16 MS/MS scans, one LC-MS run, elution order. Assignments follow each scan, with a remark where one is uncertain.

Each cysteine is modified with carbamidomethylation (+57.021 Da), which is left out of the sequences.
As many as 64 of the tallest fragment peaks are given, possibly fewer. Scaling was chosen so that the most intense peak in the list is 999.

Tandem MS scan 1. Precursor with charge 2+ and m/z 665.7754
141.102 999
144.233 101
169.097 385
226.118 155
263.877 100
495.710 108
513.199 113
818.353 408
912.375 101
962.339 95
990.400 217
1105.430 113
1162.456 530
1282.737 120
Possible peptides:
* [Delta:H(2)C(2)]-AAGDGDCGTTHSR: 35%
Labelled peaks: 818.353 y7; 990.400 y9; 495.710 y9++; 1105.430 y10; 1162.456 y11; 169.097 b2; 226.118 b3; 513.199 b6; 141.102 a2

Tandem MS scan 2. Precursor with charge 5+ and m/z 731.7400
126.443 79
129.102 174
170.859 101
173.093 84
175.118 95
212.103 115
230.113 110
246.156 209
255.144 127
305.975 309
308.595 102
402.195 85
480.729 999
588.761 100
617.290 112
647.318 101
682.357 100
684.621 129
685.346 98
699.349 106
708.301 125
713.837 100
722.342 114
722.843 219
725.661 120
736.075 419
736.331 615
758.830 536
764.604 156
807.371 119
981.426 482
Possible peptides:
* AGTAEAVIPENHEVLAGPDEHPQDTDARDADGEAR selected as M+1: 50%
* AGTAEAVIPEN[Deamidated]HEVLAGPDEHPQDTDARDADGEAR: 10%
Labelled peaks, assuming the first: 175.118 y1; 246.156 y2; 480.729 y9++; 588.761 y11++; 758.830 y14++; 684.621 y19+++; 708.301 y20+++; 230.113 b3; 212.103 b3-H2O

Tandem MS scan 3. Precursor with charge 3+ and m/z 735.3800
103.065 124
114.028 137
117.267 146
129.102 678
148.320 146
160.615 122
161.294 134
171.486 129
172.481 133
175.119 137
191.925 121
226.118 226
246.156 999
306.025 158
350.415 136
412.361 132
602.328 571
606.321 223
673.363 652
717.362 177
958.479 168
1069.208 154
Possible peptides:
* KEVKYEAPQATDGLAGALDAR selected as M+1: 65%
* KEVKYEAPQ[Deamidated]ATDGLAGALDAR: 20%
Taxon: Homo sapiens
Labelled peaks, assuming the first: 175.119 y1; 246.156 y2; 602.328 y6; 673.363 y7; 226.118 internal PQ

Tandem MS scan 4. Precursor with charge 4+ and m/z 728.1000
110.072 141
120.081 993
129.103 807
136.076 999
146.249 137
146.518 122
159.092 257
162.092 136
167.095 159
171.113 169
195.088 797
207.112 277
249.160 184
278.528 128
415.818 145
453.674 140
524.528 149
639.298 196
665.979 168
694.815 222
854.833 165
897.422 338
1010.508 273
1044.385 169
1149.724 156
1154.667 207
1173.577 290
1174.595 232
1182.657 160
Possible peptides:
* FSPDGNRFATASADGQIYIYDGKTGEK selected as M+1: 50%
* FSPDGN[Deamidated]RFATASADGQIYIYDGKTGEK: 5%
Labelled peaks, assuming the first: 167.095 y3++; 897.422 y8; 1010.508 y9; 1173.577 y10; 129.103 y1-H2O; 207.112 a2; 120.081 imm F; 136.076 imm Y

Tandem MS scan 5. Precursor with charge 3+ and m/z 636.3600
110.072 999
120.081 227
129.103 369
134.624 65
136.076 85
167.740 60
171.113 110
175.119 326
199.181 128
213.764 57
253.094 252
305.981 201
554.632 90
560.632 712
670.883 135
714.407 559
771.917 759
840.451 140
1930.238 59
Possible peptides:
* LLHDSGLNVVVLEARDR selected as M+1: 90%
Share of listed intensity explained: 77% | Taxon: Homo sapiens
Labelled peaks: 175.119 y1; 670.883 y12++; 714.407 y13++; 771.917 y14++; 840.451 y15++; 560.632 y15+++; 199.181 a2; 171.113 internal GL; 253.094 internal HD; 110.072 imm H

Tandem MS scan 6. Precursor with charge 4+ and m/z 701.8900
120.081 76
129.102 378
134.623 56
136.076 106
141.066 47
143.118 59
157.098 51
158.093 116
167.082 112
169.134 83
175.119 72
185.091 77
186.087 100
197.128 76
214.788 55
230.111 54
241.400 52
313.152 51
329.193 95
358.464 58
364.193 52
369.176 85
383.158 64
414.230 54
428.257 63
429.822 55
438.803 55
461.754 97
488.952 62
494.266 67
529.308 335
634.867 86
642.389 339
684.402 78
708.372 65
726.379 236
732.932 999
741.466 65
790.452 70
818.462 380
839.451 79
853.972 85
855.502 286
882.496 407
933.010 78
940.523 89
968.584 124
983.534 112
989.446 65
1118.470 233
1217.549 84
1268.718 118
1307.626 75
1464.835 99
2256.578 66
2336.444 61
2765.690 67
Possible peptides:
* [Acetyl]-AAQKADVLTTGAGNPVGDKLNVITVGPR: 80%
Labelled peaks: 175.119 y1; 329.193 y3; 428.257 y4; 529.308 y5; 642.389 y6; 741.466 y7; 855.502 y8; 968.584 y9; 1268.718 y12; 634.867 y12++; 684.402 y13++; 1464.835 y14; 732.932 y14++; 488.952 y14+++; 818.462 y16++; 853.972 y17++; 882.496 y18++; 933.010 y19++; 983.534 y20++; 185.091 b2; 313.152 b3; 726.379 b7; 839.451 b8; 940.523 b9; 158.093 y1-NH3; 167.082 b2-H2O; 494.266 b5-H2O; 708.372 b7-H2O; 461.754 b9-H2O++; 157.098 a2; 169.134 internal PV-CO; 186.087 internal GAG; 197.128 internal PV; 230.111 internal TGA; 369.176 internal PVGD; 414.230 internal KADV

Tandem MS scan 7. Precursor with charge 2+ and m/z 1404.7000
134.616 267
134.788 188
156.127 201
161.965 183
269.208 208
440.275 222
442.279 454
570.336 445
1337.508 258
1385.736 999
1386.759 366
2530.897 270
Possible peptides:
* ALGEAASFSNASSASAPAYSVQAVGAPGLR selected as M+1: 40%
* ALGEAASFSN[Deamidated]ASSASAPAYSVQAVGAPGLR: 15%
Labelled peaks, assuming the first: 442.279 y4; 570.336 y6; 1385.736 y14

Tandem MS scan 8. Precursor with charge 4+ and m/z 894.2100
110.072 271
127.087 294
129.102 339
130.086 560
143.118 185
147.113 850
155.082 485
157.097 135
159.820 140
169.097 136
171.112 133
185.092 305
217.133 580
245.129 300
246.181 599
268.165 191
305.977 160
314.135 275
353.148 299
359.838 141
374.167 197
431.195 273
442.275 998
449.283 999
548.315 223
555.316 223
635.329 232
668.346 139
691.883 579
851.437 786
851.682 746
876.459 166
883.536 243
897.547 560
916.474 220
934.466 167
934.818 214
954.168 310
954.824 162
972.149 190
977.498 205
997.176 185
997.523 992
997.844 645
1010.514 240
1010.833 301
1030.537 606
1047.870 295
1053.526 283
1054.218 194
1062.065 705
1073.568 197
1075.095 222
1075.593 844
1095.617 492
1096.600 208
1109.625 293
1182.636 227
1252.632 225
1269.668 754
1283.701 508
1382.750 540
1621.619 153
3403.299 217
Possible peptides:
* IGPFEVENALN[Deamidated]EHPSVAESAVVSSPDPIRGEVVK: 65%
* IGPFEVENALNEHPSVAESAVVSSPDPIRGEVVK selected as M+1: 10%
* IGPFEVEN[Deamidated]ALNEHPSVAESAVVSSPDPIRGEVVK: 5%
Taxon: Homo sapiens
Labelled peaks, assuming the first: 147.113 y1; 246.181 y2; 897.547 y8; 449.283 y8++; 1109.625 y10; 555.316 y10++; 1283.701 y12; 1382.750 y13; 691.883 y13++; 1062.065 y21++; 1252.632 y24++; 934.818 y27+++; 1010.833 y29+++; 851.682 y32++++; 171.112 b2; 268.165 b3; 129.102 y1-H2O; 130.086 y1-NH3; 876.459 y17-NH3++; 1053.526 b10-NH3; 143.118 a2; 374.167 internal PFE; 110.072 imm H

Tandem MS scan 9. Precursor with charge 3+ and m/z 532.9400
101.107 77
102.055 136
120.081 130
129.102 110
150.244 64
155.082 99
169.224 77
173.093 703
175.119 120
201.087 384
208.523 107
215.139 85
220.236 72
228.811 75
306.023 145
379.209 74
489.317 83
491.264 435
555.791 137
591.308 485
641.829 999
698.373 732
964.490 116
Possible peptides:
* AEITAEGFLREFGR selected as M+1: 99%
Share of listed intensity explained: 83% | Taxon: Homo sapiens
Labelled peaks: 175.119 y1; 379.209 y3; 491.264 y8++; 555.791 y9++; 591.308 y10++; 641.829 y11++; 698.373 y12++; 201.087 b2; 964.490 y8-NH3; 173.093 a2; 215.139 internal IT; 102.055 imm E; 120.081 imm F

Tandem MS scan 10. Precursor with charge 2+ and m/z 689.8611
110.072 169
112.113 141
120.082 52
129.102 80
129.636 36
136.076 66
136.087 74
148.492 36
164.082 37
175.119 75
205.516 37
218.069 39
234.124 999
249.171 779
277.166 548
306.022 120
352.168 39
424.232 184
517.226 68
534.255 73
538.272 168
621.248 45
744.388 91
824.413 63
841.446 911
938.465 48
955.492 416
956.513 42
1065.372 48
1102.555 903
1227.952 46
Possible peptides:
* [Delta:H(2)C(2)]-IHFNPPLPMMR: 90%
Share of listed intensity explained: 73% | Taxon: Homo sapiens
Labelled peaks: 175.119 y1; 534.255 y4; 744.388 y6; 841.446 y7; 955.492 y8; 1102.555 y9; 277.166 b2; 424.232 b3; 538.272 b4; 517.226 y4-NH3; 824.413 y7-NH3; 938.465 y8-NH3; 112.113 a1; 249.171 a2; 110.072 imm H; 120.082 imm F

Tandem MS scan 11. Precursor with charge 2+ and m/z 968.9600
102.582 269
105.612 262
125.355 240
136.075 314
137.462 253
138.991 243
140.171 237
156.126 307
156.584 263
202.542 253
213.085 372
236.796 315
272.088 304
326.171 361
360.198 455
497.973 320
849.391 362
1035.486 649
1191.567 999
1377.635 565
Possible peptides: unassigned

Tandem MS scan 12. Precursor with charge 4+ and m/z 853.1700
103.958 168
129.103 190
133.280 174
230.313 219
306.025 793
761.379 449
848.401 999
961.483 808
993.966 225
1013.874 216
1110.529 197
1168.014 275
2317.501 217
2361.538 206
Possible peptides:
* GKELMWNFRELSENSQQAANILSGACGLQR selected as M+2: 30%
* GKELM[Oxidation]WNFRELSENSQQAANVLSGACGLQR: 15%
* GKELMWNFRELSENSQQAAN[Deamidated]ILSGACGLQR selected as M+1: 5%
Labelled peaks, assuming the first: 761.379 y7; 848.401 y8; 961.483 y9; 1110.529 b19++; 993.966 y19-NH3++

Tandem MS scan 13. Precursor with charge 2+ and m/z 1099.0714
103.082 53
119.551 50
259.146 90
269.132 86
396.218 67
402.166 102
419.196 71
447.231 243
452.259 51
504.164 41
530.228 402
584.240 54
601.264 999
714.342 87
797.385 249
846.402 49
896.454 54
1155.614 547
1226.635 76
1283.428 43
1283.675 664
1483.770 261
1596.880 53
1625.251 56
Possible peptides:
* [Delta:H(2)C(2)]-IM[Oxidation]DQAITVGAPVIGLNDSGGAR: 40%
Labelled peaks: 447.231 y5; 846.402 y9; 1155.614 y12; 1226.635 y13; 1283.675 y14; 1483.770 y16; 1596.880 y17; 402.166 b3; 530.228 b4; 601.264 b5; 714.342 b6; 269.132 b2-H2O; 584.240 b5-NH3; 797.385 b7-H2O; 896.454 b8-H2O; 259.146 a2

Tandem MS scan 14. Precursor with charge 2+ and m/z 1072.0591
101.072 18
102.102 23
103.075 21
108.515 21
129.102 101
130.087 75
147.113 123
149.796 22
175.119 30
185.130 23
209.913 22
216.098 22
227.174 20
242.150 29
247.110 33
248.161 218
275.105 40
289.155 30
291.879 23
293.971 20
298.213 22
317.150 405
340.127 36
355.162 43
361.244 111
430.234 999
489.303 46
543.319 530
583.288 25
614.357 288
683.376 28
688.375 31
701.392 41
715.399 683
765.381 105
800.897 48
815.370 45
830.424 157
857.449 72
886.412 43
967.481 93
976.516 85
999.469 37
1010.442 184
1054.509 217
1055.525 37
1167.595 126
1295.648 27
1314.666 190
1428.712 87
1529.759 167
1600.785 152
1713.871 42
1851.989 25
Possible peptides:
* SVIRSATNTTLPHMLMSQR: 70%
Labelled peaks: 175.119 y1; 765.381 y6; 999.469 y8; 1314.666 y11; 1428.712 y12; 1529.759 y13; 1600.785 y14; 800.897 y14++; 543.319 b5; 614.357 b6; 715.399 b7; 101.072 imm Q

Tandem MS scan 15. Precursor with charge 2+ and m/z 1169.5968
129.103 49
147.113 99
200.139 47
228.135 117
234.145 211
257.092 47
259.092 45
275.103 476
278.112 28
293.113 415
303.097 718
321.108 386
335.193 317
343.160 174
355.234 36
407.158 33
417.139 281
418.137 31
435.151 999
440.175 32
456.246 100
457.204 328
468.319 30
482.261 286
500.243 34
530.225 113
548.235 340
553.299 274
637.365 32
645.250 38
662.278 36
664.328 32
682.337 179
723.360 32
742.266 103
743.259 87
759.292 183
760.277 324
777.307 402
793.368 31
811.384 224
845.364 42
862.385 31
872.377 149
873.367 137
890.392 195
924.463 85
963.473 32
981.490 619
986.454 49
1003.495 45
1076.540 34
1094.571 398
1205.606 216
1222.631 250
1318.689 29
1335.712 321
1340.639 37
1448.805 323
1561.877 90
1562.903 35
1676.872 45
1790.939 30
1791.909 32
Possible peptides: none found

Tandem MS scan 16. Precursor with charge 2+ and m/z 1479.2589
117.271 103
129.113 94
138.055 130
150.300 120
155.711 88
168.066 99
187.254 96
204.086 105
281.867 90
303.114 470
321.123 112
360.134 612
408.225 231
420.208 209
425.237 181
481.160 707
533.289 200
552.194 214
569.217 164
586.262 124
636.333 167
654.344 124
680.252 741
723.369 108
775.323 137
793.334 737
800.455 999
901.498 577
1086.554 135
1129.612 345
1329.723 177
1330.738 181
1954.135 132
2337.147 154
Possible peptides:
* [Acetyl]-FMCAQLPNPVLDSISIIDTPGILSGEK: 40%
Labelled peaks: 420.208 y4; 533.289 y5; 800.455 y8; 901.498 y9; 1129.612 y11; 1329.723 y13; 321.123 b2; 481.160 b3; 552.194 b4; 680.252 b5; 793.334 b6; 303.114 b2-H2O; 775.323 b6-H2O; 360.134 internal CAQ; 408.225 internal PNPV; 425.237 internal PVLD; 636.333 internal PNPVLD

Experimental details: Source organism: Homo sapiens. The study asks whether proteolytic degradation of podocyte cytoskeletal proteins in kidneys donated after brain death relates to post-transplant graft dysfunction. Pooled donor kidney biopsies from suboptimal and good outcome groups were separated by SDS-PAGE, and gel lanes were cut into slices for protein topography and migration analysis (PROTOMAP). Each pool was run in two aliquot lanes. Biopsies homogenised in RIPA with inhibitors; pools of five per outcome separated by SDS-PAGE, lanes cut into horizontal slices, in-gel reduction, alkylation and trypsin digestion; nano-UHPLC-MS/MS on Q Exactive HF, label-free. Sample conditions: run type: fraction series; material: kidney cortex biopsy, pooled; fraction: gel slice 12. Protein digestion was performed with trypsin. MS used: Q Exactive HF.